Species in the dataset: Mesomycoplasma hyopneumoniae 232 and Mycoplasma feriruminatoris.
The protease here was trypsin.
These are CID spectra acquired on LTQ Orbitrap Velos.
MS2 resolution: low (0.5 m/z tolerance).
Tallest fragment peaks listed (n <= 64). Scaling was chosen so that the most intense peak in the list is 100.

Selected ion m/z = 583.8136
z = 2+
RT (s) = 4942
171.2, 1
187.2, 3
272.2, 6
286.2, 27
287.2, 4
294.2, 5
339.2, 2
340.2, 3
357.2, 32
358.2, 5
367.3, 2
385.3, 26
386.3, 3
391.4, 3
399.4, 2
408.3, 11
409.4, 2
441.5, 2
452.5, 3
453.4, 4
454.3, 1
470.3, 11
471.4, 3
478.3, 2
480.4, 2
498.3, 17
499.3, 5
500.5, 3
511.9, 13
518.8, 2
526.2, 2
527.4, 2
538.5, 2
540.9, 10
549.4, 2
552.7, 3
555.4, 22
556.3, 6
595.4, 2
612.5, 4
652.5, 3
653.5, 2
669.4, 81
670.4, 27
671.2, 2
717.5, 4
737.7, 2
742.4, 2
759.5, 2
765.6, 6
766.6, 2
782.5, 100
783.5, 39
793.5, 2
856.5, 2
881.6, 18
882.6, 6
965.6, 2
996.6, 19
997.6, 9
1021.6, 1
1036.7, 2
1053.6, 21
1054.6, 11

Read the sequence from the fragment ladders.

The precursor ion at m/z 583.8136 carries charge 2+, so its neutral mass is 1165.613 Da.

y ions in order from the C-terminus, measured from water plus a proton (19.018):
y2 294.2: +275.2 = a gap that may be C(+57.02) + D, or F + K/Q, or K/Q + M(+15.99) (this step gives no order)
y3 408.3: +114.1 = N
y4 555.4: +147.1 = F
y5 669.4: +114.0 = N
y6 782.5: +113.1 = L/I
y7 881.6: +99.1 = V
y8 996.6: +115.0 = D
y9 1053.6: +57.0 = G
Between the last y ion and the whole peptide (MH+): 113.0 = L/I

b-ion ladder, read starting at the N-terminus, from a single proton (1.007):
b2 171.2: +170.2 = a gap that may be A + V, or G + L/I (this step gives no order)
b3 286.2: +115.0 = D
b4 385.3: +99.1 = V
b5 498.3: +113.0 = L/I
b6 612.5: +114.2 = N
b7 759.5: +147.0 = F
Between the last b ion and the whole peptide (MH+ - H2O): 389.1 = residues not identified by this step

The steps fix LGDVLNFN[gap 275.2], where a mass stands for residues that they leave open. I and L are not distinguished.

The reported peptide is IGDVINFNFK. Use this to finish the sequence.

The gap of 275.2 is FK, calculated 275.163.
Peptide mass: 1165.613 Da (calculated).

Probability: 99%
Peak assignments: 782.5 = y6, 669.4 = y5, 783.5 = y6 M+1, 357.2 = a4, 286.2 = b3, 670.4 = y5 M+1, 385.3 = b4, 555.4 = y4, 1053.6 = y9, 996.6 = y8, 881.6 = y7, 498.3 = b5, 408.3 = y3, 1054.6 = y9 M+1, 470.3 = a5, 997.6 = y8 M+1, 882.6 = y7 M+1, 556.3 = y4 M+1, 765.6 = y6-NH3, 294.2 = y2, 499.3 = b5 M+1, 612.5 = b6, 652.5 = y5-NH3, 386.3 = b4 M+1, 480.4 = b5-H2O, 595.4 = b6-NH3, 759.5 = b7, 742.4 = b7-NH3, 1036.7 = y9-NH3, 766.6 = y6-NH3 M+1, 409.4 = y3 M+1, 171.2 = b2